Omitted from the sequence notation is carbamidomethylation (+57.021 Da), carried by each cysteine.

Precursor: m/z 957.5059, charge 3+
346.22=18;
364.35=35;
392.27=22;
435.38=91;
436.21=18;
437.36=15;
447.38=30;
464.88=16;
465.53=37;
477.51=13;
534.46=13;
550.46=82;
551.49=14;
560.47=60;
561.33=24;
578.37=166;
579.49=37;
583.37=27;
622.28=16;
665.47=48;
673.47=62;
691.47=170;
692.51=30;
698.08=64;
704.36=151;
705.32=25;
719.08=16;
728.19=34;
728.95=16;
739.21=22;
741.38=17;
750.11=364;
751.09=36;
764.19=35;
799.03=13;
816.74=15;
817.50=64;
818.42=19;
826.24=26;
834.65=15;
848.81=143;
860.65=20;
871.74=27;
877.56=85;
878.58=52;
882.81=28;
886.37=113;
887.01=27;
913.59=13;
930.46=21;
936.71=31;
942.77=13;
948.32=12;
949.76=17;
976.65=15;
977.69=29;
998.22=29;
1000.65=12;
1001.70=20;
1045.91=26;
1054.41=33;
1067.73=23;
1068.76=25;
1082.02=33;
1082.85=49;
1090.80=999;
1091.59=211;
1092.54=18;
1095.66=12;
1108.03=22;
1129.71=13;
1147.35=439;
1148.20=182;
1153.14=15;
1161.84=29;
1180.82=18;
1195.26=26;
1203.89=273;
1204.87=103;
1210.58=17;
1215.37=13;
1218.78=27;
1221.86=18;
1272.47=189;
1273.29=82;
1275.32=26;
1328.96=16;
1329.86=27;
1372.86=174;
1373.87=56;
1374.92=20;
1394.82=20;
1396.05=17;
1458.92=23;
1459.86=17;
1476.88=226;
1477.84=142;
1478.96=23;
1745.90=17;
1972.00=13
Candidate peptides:
- TIIHLLPLVEQDPGTNMVLVDDIFR plus a sodium ion in place of a proton (+21.982 Da), site not determined [90%]
Organism: Trypanosoma brucei
Annotated peaks:
435.38 y3
550.46 y4
665.47 y5
877.56 y7
1476.88 y13
739.21 y13++
871.74 y15++
1090.80 y19++
1147.35 y20++
1203.89 y21++
1272.47 y22++
848.81 y22+++
886.37 y23+++
465.53 b4
578.37 b5
691.47 b6
1394.82 b12
698.08 b12++
882.81 b16++
1054.41 b19++
1218.78 b22++
1275.32 b23++
447.38 b4-H2O
560.47 b5-H2O
673.47 b6-H2O
436.21 y3 iso1
551.49 y4 iso1
561.33 b5-H2O iso1
579.49 b5 iso1
692.51 b6 iso1
878.58 y7 iso1
1477.84 y13 iso1

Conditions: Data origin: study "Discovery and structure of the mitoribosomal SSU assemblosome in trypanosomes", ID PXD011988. Sample origin: Trypanosoma brucei brucei TREU927. Sample details: strain: TREU927; material: affinity-purified mitoribosomal small subunit assembly intermediate. The protein sample was treated with trypsin for digestion. The peptides were measured on LTQ Orbitrap Elite. Expect fragment mass errors of up to 0.5 m/z.